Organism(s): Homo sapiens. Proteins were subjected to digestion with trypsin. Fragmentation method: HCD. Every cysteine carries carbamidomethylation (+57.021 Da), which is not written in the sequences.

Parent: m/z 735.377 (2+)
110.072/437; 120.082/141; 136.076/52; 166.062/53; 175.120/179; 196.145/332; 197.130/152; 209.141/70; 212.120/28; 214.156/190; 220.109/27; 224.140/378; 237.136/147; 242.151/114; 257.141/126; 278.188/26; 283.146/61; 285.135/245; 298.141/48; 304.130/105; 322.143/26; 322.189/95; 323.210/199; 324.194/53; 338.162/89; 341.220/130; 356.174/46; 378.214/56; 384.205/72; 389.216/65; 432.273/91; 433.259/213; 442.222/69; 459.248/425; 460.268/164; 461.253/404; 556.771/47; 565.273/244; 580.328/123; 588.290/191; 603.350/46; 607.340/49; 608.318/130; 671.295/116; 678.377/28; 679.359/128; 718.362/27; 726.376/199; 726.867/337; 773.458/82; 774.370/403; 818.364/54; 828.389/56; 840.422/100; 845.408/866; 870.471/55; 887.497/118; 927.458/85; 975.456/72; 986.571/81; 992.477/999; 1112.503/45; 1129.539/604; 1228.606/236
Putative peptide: QLVHFAWEHFR [99%]
Modifications: none | Monoisotopic mass: 1468.7364 Da | From protein: Opioid growth factor receptor (OGFR, Q9NZT2) | Protein positions: 269-279 | Taxon: Homo sapiens | Order not fixed by the main ion series: Q1-L2
Peak assignments:
110.072/437 "H immonium"; 120.082/141 "F immonium"; 136.076/52 "unassigned"; 166.062/53 "unassigned"; 175.120/179 "y1"; 196.145/332 "unassigned"; 197.130/152 "unassigned"; 209.141/70 "internal VH-CO"; 212.120/28 "unassigned"; 214.156/190 "a2"; 220.109/27 "unassigned"; 224.140/378 "b2-H2O"; 237.136/147 "internal VH"; 242.151/114 "b2"; 257.141/126 "internal HF-CO"; 278.188/26 "unassigned"; 283.146/61 "unassigned"; 285.135/245 "internal HF"; 298.141/48 "unassigned"; 304.130/105 "unassigned"; 322.143/26 "unassigned"; 322.189/95 "y2"; 323.210/199 "b3-H2O"; 324.194/53 "b3-NH3"; 338.162/89 "unassigned"; 341.220/130 "b3"; 356.174/46 "internal HFA"; 378.214/56 "unassigned"; 384.205/72 "internal VHF"; 389.216/65 "unassigned"; 432.273/91 "unassigned"; 433.259/213 "unassigned"; 442.222/69 "y3-NH3"; 459.248/425 "y3"; 460.268/164 "b4-H2O"; 461.253/404 "b4-NH3"; 556.771/47 "unassigned"; 565.273/244 "y8++"; 580.328/123 "unassigned"; 588.290/191 "y4"; 603.350/46 "unassigned"; 607.340/49 "b5-H2O"; 608.318/130 "b5-NH3"; 671.295/116 "unassigned"; 678.377/28 "b6-H2O"; 679.359/128 "b6-NH3"; 718.362/27 "unassigned"; 726.376/199 "precursor-H2O++"; 726.867/337 "precursor-NH3++"; 773.458/82 "unassigned"; 774.370/403 "y5"; 818.364/54 "unassigned"; 828.389/56 "y6-NH3"; 840.422/100 "unassigned"; 845.408/866 "y6"; 870.471/55 "unassigned"; 887.497/118 "unassigned"; 927.458/85 "unassigned"; 975.456/72 "y7-NH3"; 986.571/81 "unassigned"; 992.477/999 "y7"; 1112.503/45 "y8-NH3"; 1129.539/604 "y8"; 1228.606/236 "y9"